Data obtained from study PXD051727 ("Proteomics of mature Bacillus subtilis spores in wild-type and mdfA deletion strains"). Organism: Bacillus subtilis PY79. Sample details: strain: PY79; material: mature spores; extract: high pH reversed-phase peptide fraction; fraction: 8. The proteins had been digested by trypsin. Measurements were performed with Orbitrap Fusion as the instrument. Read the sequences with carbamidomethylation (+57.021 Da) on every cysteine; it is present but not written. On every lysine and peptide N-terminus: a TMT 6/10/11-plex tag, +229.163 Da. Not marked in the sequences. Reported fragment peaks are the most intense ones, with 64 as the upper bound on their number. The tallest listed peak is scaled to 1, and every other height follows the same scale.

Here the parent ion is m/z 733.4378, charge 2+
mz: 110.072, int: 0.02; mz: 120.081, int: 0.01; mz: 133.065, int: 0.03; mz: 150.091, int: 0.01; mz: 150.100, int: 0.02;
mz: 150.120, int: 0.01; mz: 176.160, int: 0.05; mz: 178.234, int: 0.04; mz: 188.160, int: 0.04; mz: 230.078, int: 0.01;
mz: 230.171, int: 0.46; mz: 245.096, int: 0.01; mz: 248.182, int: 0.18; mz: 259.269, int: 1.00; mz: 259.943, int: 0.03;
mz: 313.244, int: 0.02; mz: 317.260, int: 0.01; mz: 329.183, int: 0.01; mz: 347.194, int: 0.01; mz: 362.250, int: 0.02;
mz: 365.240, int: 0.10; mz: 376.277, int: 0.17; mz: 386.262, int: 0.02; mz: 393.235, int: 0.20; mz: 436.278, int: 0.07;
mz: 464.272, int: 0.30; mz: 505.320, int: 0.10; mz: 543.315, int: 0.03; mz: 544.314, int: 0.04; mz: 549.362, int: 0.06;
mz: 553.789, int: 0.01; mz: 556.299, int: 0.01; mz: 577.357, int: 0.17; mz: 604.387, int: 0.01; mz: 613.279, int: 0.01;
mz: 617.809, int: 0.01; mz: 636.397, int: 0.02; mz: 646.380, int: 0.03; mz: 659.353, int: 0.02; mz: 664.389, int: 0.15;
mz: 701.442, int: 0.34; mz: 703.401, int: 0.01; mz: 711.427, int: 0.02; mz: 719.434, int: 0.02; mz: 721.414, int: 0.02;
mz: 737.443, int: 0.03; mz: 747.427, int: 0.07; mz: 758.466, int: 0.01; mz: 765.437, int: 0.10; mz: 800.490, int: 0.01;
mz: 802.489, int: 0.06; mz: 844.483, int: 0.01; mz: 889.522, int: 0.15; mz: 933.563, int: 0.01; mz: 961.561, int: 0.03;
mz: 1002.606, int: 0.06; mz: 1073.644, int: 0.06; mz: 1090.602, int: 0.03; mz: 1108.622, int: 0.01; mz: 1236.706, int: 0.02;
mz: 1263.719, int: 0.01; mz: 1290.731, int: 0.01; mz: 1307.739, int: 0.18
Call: YAISTPVEK - 99%
Elemental formula: C62[13C]8H114N12[15N]2O19
Mass error: +1.1 ppm
Intensity explained: 58%
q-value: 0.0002
Taxon: Bacillus subtilis
Neutral mass: 1464.861 Da
Peak assignments: 230.171 intact tag, 365.240 a1+, 376.277 y1+, 393.235 b1+, 436.278 a2+, 464.272 b2+, 505.320 y2+, 549.362 a3+, 577.357 b3+, 604.387 y3+, 636.397 a4+, 646.380 b4-H2O+, 664.389 b4+, 701.442 y4+, 737.443 a5+, 747.427 b5-H2O+, 765.437 b5+, 802.489 y5+, 844.483 b6-H2O+, 889.522 y6+, 933.563 a7+, 961.561 b7+, 1002.606 y7+, 1073.644 y8+, 1090.602 b8+